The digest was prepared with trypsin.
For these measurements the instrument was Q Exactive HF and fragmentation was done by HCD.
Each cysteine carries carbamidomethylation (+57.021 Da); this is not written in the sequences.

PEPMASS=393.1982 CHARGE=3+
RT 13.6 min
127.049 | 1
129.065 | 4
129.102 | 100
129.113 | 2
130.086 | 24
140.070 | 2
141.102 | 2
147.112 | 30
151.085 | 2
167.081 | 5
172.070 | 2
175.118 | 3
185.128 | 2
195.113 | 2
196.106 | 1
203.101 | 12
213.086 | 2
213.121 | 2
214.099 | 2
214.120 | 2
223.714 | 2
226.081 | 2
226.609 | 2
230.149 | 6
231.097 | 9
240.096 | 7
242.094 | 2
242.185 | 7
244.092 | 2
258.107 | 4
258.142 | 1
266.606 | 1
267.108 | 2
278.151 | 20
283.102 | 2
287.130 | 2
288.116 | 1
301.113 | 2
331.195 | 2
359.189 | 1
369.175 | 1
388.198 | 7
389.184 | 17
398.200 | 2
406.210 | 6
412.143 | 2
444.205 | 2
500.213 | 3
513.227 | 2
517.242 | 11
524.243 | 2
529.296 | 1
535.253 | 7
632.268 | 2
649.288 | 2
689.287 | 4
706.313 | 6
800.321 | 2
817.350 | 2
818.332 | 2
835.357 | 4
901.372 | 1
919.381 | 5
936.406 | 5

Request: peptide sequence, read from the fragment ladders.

The 3+ precursor ion, m/z 393.1982, has neutral mass 1176.573 Da.

y series from the C-terminal end, starting value H2O + H+ (19.018):
y1 147.112: +128.094 = K
y2 278.151: +131.039 = M
y3 406.210: +128.059 = Q
y4 535.253: +129.043 = E
y6 706.313: +171.060 = possibly G + N (order not shown)
y7 835.357: +129.044 = E
y8 936.406: +101.049 = T
From the final y ion to the whole peptide (MH+): 241.17 = possibly K + L/I (order not shown)

For the b series, read from the N-terminus and start from a proton (1.007):
b2 242.185: +241.178 = possibly K + L/I (order not shown)
b? 529.296: +287.111 = possibly T + W (order not shown)

Joining the ladders at b 529.296 and y 706.313: 57.02 = G
Joining the ladders at b 529.296 and y 535.253: 114.04 = N

That gives {241.178}TEGNEQMK; these steps do not settle the rest.

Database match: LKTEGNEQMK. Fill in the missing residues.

241.178 = LK (calculated 241.179)
Total: 1176.581 Da calculated, 1176.573 Da from the precursor.

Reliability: very strong, 99%
Annotated peaks:
- 129.10: y1-18
- 130.09: y1-17
- 147.11: y1
- 172.07: internal-GN
- 203.10: internal-TE-28
- 213.09: internal-TE-18
- 226.08: internal-NE-18
- 230.15: internal-KT
- 231.10: internal-TE
- 240.10: internal-EQ-18
- 242.19: b2
- 244.09: internal-NE
- 258.11: internal-EQ
- 278.15: y2
- 283.10: internal-EGN-18
- 288.12: internal-TEG
- 301.11: internal-EGN
- 359.19: internal-KTE
- 388.20: y3-18
- 389.18: y3-17
- 406.21: y3
- 517.24: y4-18
- 524.24: y9-17(2+)
- 529.30: b5
- 535.25: y4
- 632.27: y5-17
- 689.29: y6-17
- 706.31: y6
- 817.35: y7-18
- 818.33: y7-17
- 835.36: y7
- 919.38: y8-17
- 936.41: y8